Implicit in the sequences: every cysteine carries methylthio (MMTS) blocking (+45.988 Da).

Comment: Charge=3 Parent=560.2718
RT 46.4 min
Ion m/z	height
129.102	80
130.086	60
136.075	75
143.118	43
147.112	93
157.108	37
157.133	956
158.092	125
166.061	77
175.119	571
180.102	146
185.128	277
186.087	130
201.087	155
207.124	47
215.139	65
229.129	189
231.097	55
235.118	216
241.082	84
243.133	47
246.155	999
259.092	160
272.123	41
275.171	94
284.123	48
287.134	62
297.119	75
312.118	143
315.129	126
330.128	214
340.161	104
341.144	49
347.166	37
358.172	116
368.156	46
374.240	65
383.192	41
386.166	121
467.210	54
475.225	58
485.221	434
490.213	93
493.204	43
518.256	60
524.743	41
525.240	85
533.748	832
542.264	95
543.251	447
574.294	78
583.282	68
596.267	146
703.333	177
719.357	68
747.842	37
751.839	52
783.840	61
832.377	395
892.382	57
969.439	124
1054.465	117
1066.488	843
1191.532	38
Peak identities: y1 +R = 175.12; y3 +GD = 347.17; y4 +Q = 475.23; y5 +V = 574.29; y6 +E = 703.33; y7 +E = 832.38; y8 +H = 969.44; y8 2+ = 485.22; y9 +P = 1066.49; y9 2+ = 533.75; y10 2+ +V = 583.28; y13 2+ +EEA = 747.84; b2 +AL = 185.13; y1-H2O = 157.11; y1-NH3 = 158.09; y9-H2O 2+ = 524.74; y9-NH3 2+ = 525.24; a2 = 157.13; int QG = 186.09; int EA = 201.09; int PH-CO = 207.12; int LE-CO = 215.14; int EE-CO = 231.10; int PH = 235.12; int EE-H2O = 241.08; int LE = 243.13; int EE = 259.09; int EEA-H2O = 312.12; int EEA = 330.13; int PHEE = 493.20
Top candidate: ALEEAVPHEEVQGDR (confident)
Theoretical neutral mass: 1677.7958 Da
Mass error: -1.3 ppm
Cleavages seen: 10 of 14
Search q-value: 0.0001
Protein match: NADP-dependent oxidoreductase domain-containing protein (AXG93_2789s1170, A0A176W814)
Position in protein: 300-314
Organism: Marchantia polymorpha
Observed mass: 1677.794 Da
Order not shown by the fragments: A1-L2, E3-A5, G13-D14
Looks chimeric with: LM(ox)EVHGDYSEEVGAK, charge 3, m/z 560.59; its peaks: y1 = 147.11; y3 = 275.17; y4 = 374.24; y7 = 719.36; y10 = 1054.47; y11 = 1191.53

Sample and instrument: organism=Marchantia polymorpha. Protease: trypsin. How were the spectra acquired? On Orbitrap Exploris 480, using HCD.